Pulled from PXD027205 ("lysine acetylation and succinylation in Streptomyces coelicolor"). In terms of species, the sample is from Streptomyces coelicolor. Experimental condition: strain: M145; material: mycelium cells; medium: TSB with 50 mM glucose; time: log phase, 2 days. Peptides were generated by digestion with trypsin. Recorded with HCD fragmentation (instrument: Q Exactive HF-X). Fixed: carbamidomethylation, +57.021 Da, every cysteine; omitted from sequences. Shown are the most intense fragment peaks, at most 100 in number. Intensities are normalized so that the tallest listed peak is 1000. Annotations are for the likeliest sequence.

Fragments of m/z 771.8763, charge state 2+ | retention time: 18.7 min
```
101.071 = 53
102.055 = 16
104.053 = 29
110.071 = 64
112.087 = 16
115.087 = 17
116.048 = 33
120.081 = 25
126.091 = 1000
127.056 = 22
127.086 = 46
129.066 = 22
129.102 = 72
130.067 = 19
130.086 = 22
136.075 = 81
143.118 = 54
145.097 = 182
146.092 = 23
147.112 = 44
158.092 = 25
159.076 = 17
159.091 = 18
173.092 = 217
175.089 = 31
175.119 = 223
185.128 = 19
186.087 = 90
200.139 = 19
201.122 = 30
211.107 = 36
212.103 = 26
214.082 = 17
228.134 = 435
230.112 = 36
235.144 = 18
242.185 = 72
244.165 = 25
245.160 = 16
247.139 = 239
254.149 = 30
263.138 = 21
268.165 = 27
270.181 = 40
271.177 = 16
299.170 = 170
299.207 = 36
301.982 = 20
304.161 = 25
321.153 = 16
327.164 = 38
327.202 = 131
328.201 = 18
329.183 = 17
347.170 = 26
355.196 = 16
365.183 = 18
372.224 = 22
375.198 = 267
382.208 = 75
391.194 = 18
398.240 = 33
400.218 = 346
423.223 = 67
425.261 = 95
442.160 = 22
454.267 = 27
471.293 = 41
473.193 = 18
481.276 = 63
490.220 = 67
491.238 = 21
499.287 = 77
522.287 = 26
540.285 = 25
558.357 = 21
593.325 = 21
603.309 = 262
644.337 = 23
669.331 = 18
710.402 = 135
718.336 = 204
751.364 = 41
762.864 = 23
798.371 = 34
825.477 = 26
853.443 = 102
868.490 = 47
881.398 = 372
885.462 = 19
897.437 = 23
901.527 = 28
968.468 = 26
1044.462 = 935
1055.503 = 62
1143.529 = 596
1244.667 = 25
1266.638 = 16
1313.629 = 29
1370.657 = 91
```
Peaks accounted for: 101.07 [internal-AG-CO]; 102.06 [immonium E]; 112.09 [immonium R-NH3]; 126.09 [immonium K(ac)-NH3]; 129.07 [internal-AG]; 136.08 [immonium Y]; 143.12 [immonium K(ac)]; 145.10 [a2]; 158.09 [y1-NH3]; 173.09 [b2]; 175.12 [y1]; 200.14 [internal-GK(ac)-CO]; 212.10 [b3-H2O]; 228.13 [internal-GK(ac)]; 230.11 [b3]; 235.14 [internal-VY-CO]; 242.19 [internal-K(ac)V-CO]; 263.14 [internal-VY]; 270.18 [internal-K(ac)V]; 299.17 [internal-AGK(ac)]; 304.16 [y2]; 327.20 [internal-GK(ac)V]; 372.22 [a4]; 375.20 [y3]; 382.21 [b4-H2O]; 398.24 [internal-AGK(ac)V]; 400.22 [b4]; 442.16 [internal-YYD]; 471.29 [a5]; 473.19 [y4-NH3]; 481.28 [b5-H2O]; 490.22 [y4]; 499.29 [b5]; 603.31 [y5]; 644.34 [b6-H2O]; 718.34 [y6]; 762.86 [precursor-H2O²⁺]; 881.40 [y7]; 1044.46 [y8]; 1143.53 [y9]; 1313.63 [y10]; 1370.66 [y11]
Assignment: TAGK(ac)VYYDLDAER, 99%
Modified residues: acetylation on K4
Molecular formula: C68H103N17O24
Monoisotopic mass: 1541.7362 Da
Precursor error: +1.2 ppm
Matched intensity: 75%
Neutral mass: 1541.738 Da
Order not fixed by the main ion series: T1-A2